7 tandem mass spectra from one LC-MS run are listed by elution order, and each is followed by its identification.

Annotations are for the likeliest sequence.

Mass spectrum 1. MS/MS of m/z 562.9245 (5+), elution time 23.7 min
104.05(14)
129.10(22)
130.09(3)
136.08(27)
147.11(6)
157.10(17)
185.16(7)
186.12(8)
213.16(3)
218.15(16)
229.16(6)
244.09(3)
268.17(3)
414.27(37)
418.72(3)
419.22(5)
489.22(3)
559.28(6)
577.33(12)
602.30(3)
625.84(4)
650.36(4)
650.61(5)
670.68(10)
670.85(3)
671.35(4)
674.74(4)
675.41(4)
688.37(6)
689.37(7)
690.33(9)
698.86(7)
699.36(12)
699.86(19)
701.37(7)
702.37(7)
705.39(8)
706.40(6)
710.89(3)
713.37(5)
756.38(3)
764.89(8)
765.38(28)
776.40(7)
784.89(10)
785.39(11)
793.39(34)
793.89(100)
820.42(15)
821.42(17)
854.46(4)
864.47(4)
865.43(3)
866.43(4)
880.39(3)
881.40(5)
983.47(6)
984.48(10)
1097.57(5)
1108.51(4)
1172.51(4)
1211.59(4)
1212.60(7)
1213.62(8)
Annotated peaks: 104.05 -> immonium M, 690.33 -> y6, 702.37 -> y13-NH3(2+), 776.40 -> y14(2+), 185.16 -> a2, 559.28 -> y5, 674.74 -> b19(3+), 854.46 -> y16(2+), 213.16 -> b2, 710.89 -> y13(2+)
Ranked matches:
  VIVHGKKDLIGVMGVKPIHVMSPAER (confidence 90%)
Elemental formula: C126H216N36O32S2; Mass error: +1.4 ppm; Explained intensity: 10%; Protein's organism: Akkermansia muciniphila; Stretches of unproven order: V1-I2, V3-I10, G11-V12, G14-H19, S22-R26
Probable co-eluting peptide: VGMGKDLYDQYPVAK, charge 3, m/z 561.95; its peaks: 147.11 -> y1, 157.10 -> b2, 218.15 -> y2, 414.27 -> y4, 577.33 -> y5, 701.37 -> b7, 820.42 -> y7

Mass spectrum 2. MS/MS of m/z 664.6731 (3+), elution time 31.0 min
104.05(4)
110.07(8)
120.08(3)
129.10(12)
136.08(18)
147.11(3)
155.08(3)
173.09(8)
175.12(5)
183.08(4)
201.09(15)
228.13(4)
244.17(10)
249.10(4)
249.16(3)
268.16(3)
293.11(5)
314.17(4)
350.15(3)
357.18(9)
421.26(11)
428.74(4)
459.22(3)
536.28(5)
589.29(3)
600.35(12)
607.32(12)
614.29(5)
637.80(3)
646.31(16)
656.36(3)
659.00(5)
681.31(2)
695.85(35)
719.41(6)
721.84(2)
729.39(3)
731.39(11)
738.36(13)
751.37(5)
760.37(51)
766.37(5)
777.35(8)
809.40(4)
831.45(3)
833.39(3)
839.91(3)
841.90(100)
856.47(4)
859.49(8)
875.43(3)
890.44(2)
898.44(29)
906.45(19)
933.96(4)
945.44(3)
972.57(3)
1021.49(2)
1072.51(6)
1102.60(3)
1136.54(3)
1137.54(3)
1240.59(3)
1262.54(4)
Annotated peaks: 129.10 -> y1-H2O, 244.17 -> y2, 110.07 -> immonium H, 719.41 -> y7, 659.00 -> parent-NH3(3+), 249.10 -> b2, 428.74 -> y8(2+), 856.47 -> y8, 1137.54 -> b10 M+1, 350.15 -> b3, 1136.54 -> b10, 120.08 -> immonium F, 147.11 -> y1, 721.84 -> b13-NH3(2+)
Ranked matches:
  (pyro)-QHTDKVDCLLHSVAFAPK (confidence 90%)
Elemental formula: C89H138N24O26S; Mass error: +2.0 ppm; Explained intensity: 12%; Protein's organism: Akkermansia muciniphila; Stretches of unproven order: Q1-H2, D4-L10, S12-A16

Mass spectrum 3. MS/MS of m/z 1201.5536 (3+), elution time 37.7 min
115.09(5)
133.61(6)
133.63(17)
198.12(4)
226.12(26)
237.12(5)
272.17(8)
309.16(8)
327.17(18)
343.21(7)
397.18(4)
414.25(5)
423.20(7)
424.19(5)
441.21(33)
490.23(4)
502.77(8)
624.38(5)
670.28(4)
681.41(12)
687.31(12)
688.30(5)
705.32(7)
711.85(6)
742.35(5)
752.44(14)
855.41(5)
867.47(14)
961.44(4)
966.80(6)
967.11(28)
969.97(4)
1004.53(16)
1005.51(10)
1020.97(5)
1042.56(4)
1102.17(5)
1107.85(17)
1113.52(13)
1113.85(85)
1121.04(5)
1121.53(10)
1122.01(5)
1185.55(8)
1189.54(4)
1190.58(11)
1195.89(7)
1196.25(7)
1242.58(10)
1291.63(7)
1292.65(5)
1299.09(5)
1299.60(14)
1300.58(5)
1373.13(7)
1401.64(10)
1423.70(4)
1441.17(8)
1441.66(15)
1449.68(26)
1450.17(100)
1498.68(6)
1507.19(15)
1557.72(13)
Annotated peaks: 441.21 -> internal-PQTN, 226.12 -> internal-AGP, 1449.68 -> y27(2+), 327.17 -> internal-TPQ, 1004.53 -> y10, 1441.66 -> y27-NH3(2+) M+1, 1299.60 -> y24(2+) M+1, 867.47 -> y9, 752.44 -> y8, 1113.52 -> y31(3+), 687.31 -> b6-H2O, 681.41 -> y7, 502.77 -> y10(2+), 309.16 -> internal-TPQ-H2O, 272.17 -> y2, 1441.17 -> y27-NH3(2+), 343.21 -> y3, 705.32 -> b6, 1195.89 -> parent-NH3(3+), 711.85 -> y13(2+), 855.41 -> y16(2+), 688.30 -> b6-NH3, 414.25 -> y4, 1299.09 -> y24(2+), 1121.04 -> y21(2+), 1020.97 -> y19(2+), 624.38 -> y6, 237.12 -> a2, 490.23 -> b4
Ranked matches:
  YTPQTNPGFNNQSLCLDTADMTWHDAGPIAAPR (confidence 90%)
Elemental formula: C156H232N44O51S2; Mass error: +1.0 ppm; Explained intensity: 41%; Protein's organism: Akkermansia muciniphila; Stretches of unproven order: Y1-T2, P3-Q4, T5-N6, P7-F9, N10-Q12, S13-L14, C15-D17, T18-D20, M21-W23, P28-I29, P32-R33

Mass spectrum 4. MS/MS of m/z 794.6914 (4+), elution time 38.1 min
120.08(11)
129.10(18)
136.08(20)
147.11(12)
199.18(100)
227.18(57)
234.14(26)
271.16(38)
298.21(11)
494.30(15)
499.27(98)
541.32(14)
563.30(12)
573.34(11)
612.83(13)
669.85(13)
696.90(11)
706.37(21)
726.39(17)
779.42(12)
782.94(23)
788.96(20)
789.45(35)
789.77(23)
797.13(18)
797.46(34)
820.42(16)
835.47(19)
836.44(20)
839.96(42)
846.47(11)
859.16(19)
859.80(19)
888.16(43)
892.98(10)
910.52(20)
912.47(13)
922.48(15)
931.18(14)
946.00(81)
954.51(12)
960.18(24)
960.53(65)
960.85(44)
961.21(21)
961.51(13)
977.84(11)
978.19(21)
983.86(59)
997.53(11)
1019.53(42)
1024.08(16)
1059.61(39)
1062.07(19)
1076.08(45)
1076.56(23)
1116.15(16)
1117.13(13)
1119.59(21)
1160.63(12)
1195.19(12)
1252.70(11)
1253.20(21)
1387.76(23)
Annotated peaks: 199.18 -> a2, 983.86 -> y28(3+), 227.18 -> b2, 888.16 -> y25(3+), 1059.61 -> y19(2+), 797.46 -> y22(3+) M+1, 960.18 -> y27(3+), 1387.76 -> y26-NH3(2+), 1253.20 -> y23(2+) M+1, 788.96 -> y14(2+), 910.52 -> y16(2+), 859.16 -> y24(3+), 835.47 -> y23(3+), 797.13 -> y22(3+), 1024.08 -> y18(2+), 1116.15 -> y20(2+), 931.18 -> y26(3+), 912.47 -> y8-NH3, 1195.19 -> y22(2+), 573.34 -> y5, 997.53 -> b20(2+), 298.21 -> b3, 696.90 -> y12(2+), 846.47 -> y15(2+), 1252.70 -> y23(2+)
Ranked matches:
  LIASESADGTIAQVKDALPLRPLQDGDLIR (confidence 99%)
Elemental formula: C138H235N39O46; Mass error: +3.7 ppm; Explained intensity: 39%; Protein's organism: Akkermansia muciniphila; Stretches of unproven order: G9-T10, Q13-V14, A17-L18, P19-L20, R21-D25, G26-R30
Probable co-eluting peptide: RRLDIPMDQVNLLNPDFLSK, charge 3, m/z 795.43; its peaks: 147.11 -> y1, 234.14 -> y2, 494.30 -> y4, 541.32 -> b4, 820.42 -> y7, 1160.63 -> y10

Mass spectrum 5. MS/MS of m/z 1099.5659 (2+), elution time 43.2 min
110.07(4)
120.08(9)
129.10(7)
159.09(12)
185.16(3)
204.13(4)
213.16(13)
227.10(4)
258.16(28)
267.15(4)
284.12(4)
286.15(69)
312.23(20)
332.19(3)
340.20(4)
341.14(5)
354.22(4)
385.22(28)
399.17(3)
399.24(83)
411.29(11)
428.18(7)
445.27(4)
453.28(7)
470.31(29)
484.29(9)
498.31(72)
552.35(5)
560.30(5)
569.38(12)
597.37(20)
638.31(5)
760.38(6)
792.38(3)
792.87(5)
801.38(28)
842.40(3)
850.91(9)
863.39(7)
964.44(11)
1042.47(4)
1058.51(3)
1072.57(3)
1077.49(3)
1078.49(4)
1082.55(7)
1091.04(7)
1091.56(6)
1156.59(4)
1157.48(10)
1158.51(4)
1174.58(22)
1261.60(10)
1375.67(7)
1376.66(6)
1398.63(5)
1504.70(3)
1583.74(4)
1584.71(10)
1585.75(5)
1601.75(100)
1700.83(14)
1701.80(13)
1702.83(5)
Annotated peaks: 1601.75 -> y15, 399.24 -> b3, 498.31 -> b4, 286.15 -> b2, 470.31 -> a4, 801.38 -> y15(2+), 258.16 -> a2, 1174.58 -> y11, 597.37 -> b5, 312.23 -> internal-VLV, 1700.83 -> y16, 213.16 -> internal-VL, 159.09 -> immonium W, 569.38 -> a5, 411.29 -> internal-VLVV, 964.44 -> y9, 1261.60 -> y12, 1584.71 -> y15-NH3, 850.91 -> y16(2+), 129.10 -> y1-H2O, 428.18 -> internal-PENS, 1375.67 -> y13, 863.39 -> y8, 1091.04 -> parent-NH3(2+), 760.38 -> y7, 792.87 -> y15-NH3(2+), 638.31 -> internal-PENSPI, 560.30 -> y5, 341.14 -> internal-PEN, 204.13 -> y2, 227.10 -> internal-PE, 445.27 -> y4, 1583.74 -> y15-H2O, 332.19 -> y3, 792.38 -> y15-H2O(2+), 185.16 -> internal-VL-CO, 1504.70 -> y14, 842.40 -> y16-NH3(2+)
Ranked matches:
  WVLVVPENSPITCAEDLQGK (confidence 99%)
Elemental formula: C98H156N24O31S; Mass error: +3.8 ppm; Explained intensity: 80%; Protein's organism: Akkermansia muciniphila; Stretches of unproven order: W1-V2, P10-I11, A14-E15, G19-K20

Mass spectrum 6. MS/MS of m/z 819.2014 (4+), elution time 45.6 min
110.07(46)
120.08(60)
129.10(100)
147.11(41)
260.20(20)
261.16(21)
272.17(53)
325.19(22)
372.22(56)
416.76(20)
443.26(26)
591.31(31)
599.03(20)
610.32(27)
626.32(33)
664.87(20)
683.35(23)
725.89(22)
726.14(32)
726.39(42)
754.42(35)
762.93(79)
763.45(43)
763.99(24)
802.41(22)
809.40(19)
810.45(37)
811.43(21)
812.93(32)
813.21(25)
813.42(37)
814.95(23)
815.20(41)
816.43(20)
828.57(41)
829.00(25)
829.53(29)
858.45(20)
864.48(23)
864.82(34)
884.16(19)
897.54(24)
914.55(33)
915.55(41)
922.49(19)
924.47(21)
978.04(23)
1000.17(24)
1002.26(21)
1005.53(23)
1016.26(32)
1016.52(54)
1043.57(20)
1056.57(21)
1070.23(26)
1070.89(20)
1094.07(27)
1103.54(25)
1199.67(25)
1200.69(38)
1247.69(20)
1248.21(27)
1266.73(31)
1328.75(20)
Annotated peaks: 129.10 -> y1-H2O, 120.08 -> immonium F, 110.07 -> immonium H, 726.39 -> y27(4+) M+2, 147.11 -> y1, 828.57 -> y7, 815.20 -> parent-NH3(4+) M+1, 626.32 -> b5, 726.14 -> y27(4+) M+1, 829.00 -> y15(2+), 897.54 -> y16(2+), 1005.53 -> b28(3+), 814.95 -> parent-NH3(4+), 683.35 -> b6, 864.48 -> y24(3+), 725.89 -> y27(4+), 261.16 -> b2, 1247.69 -> y23(2+), 260.20 -> y2, 809.40 -> b15(2+)
Ranked matches:
  FLLHDGPPFANGDVHMGTALNKILKDLVLK (confidence 90%)
Elemental formula: C151H241N39O40S; Mass error: +0.6 ppm; Explained intensity: 34%; Protein's organism: Akkermansia muciniphila; Stretches of unproven order: F1-L2, H4-D5, P8-V14, M16-I23, L24-V28

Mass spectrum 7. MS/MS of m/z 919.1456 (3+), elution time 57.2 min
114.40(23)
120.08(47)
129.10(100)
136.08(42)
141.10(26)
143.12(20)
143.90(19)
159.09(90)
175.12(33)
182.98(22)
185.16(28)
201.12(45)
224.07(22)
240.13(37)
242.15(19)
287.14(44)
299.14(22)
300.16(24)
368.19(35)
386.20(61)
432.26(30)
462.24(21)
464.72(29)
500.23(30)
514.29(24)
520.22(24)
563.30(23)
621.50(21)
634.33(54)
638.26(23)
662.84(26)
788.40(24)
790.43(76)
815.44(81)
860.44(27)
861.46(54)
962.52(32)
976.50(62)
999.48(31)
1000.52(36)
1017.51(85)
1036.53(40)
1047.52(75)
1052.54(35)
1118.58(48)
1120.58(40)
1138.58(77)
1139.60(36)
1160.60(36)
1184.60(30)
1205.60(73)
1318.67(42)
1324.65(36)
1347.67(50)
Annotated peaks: 159.09 -> immonium W, 1017.51 -> y9, 815.44 -> y7, 1138.58 -> b11, 1205.60 -> y11, 386.20 -> b4, 1118.58 -> y10, 287.14 -> b3, 1318.67 -> y12, 1120.58 -> b11-H2O, 1324.65 -> b12, 368.19 -> b4-H2O, 175.12 -> y1
Ranked matches:
  QSAVPEVNELAWILSTVCPMGLLER (confidence 90%)
Elemental formula: C122H199N31O37S2; Mass error: +2.4 ppm; Explained intensity: 34%; Protein's organism: Akkermansia muciniphila; Stretches of unproven order: Q1-A3, P5-A11, V17-C18, P19-E24

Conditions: Sample: Akkermansia muciniphila ATCC BAA-835. Sample details: strain: MucT (ATCC BAA-835); material: cells; medium: basal medium; treatment: vehicle control; time: 12 h. The enzyme used for digestion was trypsin. Fragment spectra were generated by HCD and measured on Orbitrap Exploris 480.